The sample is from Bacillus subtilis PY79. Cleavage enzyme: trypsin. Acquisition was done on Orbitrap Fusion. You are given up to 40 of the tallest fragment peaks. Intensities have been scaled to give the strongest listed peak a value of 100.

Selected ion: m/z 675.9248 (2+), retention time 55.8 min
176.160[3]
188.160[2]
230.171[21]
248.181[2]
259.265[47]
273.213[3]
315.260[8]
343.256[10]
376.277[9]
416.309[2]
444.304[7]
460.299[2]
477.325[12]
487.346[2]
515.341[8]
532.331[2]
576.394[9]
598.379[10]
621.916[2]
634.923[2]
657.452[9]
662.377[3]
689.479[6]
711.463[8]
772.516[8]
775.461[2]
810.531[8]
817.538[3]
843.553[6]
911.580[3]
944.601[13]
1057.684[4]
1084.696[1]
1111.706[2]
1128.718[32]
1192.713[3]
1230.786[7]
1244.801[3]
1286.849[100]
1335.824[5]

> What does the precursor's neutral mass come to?
Computed: 1349.835 Da. Method: (m/z − 1.00728) × 2.

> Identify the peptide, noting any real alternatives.
(+229.16)-LTAM(+15.99)IVTK(+229.16)
Match confidence: confident

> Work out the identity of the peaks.
230.171 = whole tag | 315.260 = a(1) | 343.256 = b(1) | 376.277 = y(1) | 416.309 = a(2) | 444.304 = b(2) | 460.299 = y(2)-17 | 477.325 = y(2) | 487.346 = a(3) | 515.341 = b(3) | 576.394 = y(3) | 598.379 = b(4)-64 | 662.377 = b(4) | 689.479 = y(4) | 711.463 = b(5)-64 | 772.516 = y(5)-64 | 775.461 = b(5) | 810.531 = b(6)-64 | 843.553 = y(6)-64 | 911.580 = b(7)-64 | 944.601 = y(7)-64

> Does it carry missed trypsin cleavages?
No missed cleavages.